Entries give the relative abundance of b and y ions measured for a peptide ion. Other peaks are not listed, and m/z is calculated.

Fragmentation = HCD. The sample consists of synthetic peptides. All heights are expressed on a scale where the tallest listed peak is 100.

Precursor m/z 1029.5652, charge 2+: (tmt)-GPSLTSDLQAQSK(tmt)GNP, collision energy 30
287.192;8.0 = b1
471.276;3.0 = b3
584.361;8.0 = b4
644.393;5.0 = y4
685.408;6.0 = b5
731.425;8.0 = y5
772.440;4.0 = b6
859.484;6.0 = y6
886.501;26.0 = b13(2+)
887.467;24.0 = b7
915.012;18.0 = b14(2+)
930.521;7.0 = y7
972.034;100.0 = b15(2+)
1000.551;6.0 = b8
1058.579;4.0 = y8
1128.610;8.0 = b9
1171.663;15.0 = y9
1199.647;5.0 = b10
1286.690;3.0 = y10
1327.706;4.0 = b11
1373.722;4.0 = y11

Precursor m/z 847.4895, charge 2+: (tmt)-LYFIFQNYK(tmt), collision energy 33
343.254;100.0 = b1
376.276;45.0 = y1
506.318;61.0 = b2
539.339;26.0 = y2
653.386;78.0 = b3
766.470;36.0 = b4
781.441;19.0 = y4
913.539;13.0 = b5
928.509;33.0 = y5
1041.597;23.0 = b6
1155.640;5.0 = b7
1188.661;13.0 = y7
1318.703;3.0 = b8
1351.725;9.0 = y8

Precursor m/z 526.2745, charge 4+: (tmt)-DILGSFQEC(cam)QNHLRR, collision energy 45
175.119;35.0 = y1
291.185;2.0 = y4(2+)
331.220;2.0 = y2
345.197;100.0 = b1
348.207;2.0 = y5(2+)
412.236;2.0 = y6(2+)
444.304;1.0 = y3
458.281;74.0 = b2
492.251;8.0 = y7(2+)
556.773;7.0 = y8(2+)
571.365;22.0 = b3
581.363;2.0 = y4
620.802;6.0 = y9(2+)
628.387;27.0 = b4
694.336;2.0 = y10(2+)
715.419;13.0 = b5
766.363;3.0 = y12(2+)

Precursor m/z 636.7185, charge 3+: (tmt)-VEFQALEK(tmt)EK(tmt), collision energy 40
329.239;91.0 = b1
376.276;82.0 = y1
431.792;47.0 = y3(2+)
458.281;100.0 = b2
496.313;17.0 = y4(2+)
505.318;43.0 = y2
552.855;17.0 = y5(2+)
588.374;26.0 = y6(2+)
605.350;32.0 = b3
652.403;15.0 = y7(2+)
702.419;11.0 = b8(2+)
725.937;32.0 = y8(2+)
733.408;44.0 = b4
766.940;13.0 = b9(2+)
790.458;38.0 = y9(2+)
804.445;36.0 = b5
862.576;14.0 = y3
917.529;15.0 = b6
991.619;12.0 = y4
1046.572;15.0 = b7
1104.703;8.0 = y5
1175.740;9.0 = y6
1303.799;2.0 = y7

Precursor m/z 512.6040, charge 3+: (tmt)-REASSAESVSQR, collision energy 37
175.119;88.1 = y1
193.639;14.3 = b1(2+)
258.161;13.1 = b2(2+)
380.711;31.0 = b5(2+)
390.210;54.8 = y3
416.230;20.2 = b6(2+)
480.751;76.2 = b7(2+)
489.278;34.5 = y4
524.267;90.5 = b8(2+)
573.801;15.5 = b9(2+)
576.310;100.0 = y5
617.317;19.0 = b10(2+)
705.353;70.2 = y6
760.415;14.3 = b5
776.390;20.2 = y7
831.452;9.5 = b6
863.422;20.2 = y8
960.495;10.7 = b7
1047.527;27.4 = b8

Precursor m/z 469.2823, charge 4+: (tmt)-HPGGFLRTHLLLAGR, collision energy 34
175.119;24.0 = y1
184.118;8.0 = b1(2+)
208.634;1.0 = y4(2+)
232.140;6.0 = y2
232.645;2.0 = b2(2+)
261.155;10.0 = b3(2+)
265.176;1.0 = y5(2+)
289.666;5.0 = b4(2+)
303.178;32.0 = y3
363.200;2.0 = b5(2+)
367.229;100.0 = b1
390.248;8.0 = y7(2+)
411.567;19.0 = b9(3+)
416.262;81.0 = y4
419.742;17.0 = b6(2+)
440.772;3.0 = y8(2+)
449.261;13.0 = b10(3+)
464.282;2.0 = b2
486.956;5.0 = b11(3+)
497.793;4.0 = b7(2+)
503.300;46.0 = y14(3+)
518.822;5.0 = y9(2+)
521.303;4.0 = b3
529.346;50.0 = y5
548.330;17.0 = b13(3+)
567.337;10.0 = b14(3+)
575.364;7.0 = y10(2+)
616.846;98.0 = b9(2+)
642.430;8.0 = y6
648.899;6.0 = y11(2+)
673.388;22.0 = b10(2+)
677.409;29.0 = y12(2+)
705.920;61.0 = y13(2+)
729.930;4.0 = b11(2+)
754.446;10.0 = y14(2+)
880.536;3.0 = y8

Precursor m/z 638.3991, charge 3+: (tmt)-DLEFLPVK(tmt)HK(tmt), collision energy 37
345.197;56.0 = b1
376.276;94.0 = y1
435.800;18.0 = y3(2+)
458.281;22.0 = b2
485.334;6.0 = y4(2+)
513.335;69.0 = y2
533.860;89.0 = y5(2+)
587.324;86.0 = b3
590.403;29.0 = y6(2+)
663.937;13.0 = y7(2+)
700.931;24.0 = b8(2+)
728.458;11.0 = y8(2+)
734.392;86.0 = b4
769.461;27.0 = b9(2+)
785.000;19.0 = y9(2+)
847.476;100.0 = b5
870.593;12.0 = y3
944.529;8.0 = b6
969.661;7.0 = y4
1043.597;11.0 = b7
1066.714;41.0 = y5
1179.798;6.0 = y6
1537.914;4.0 = b9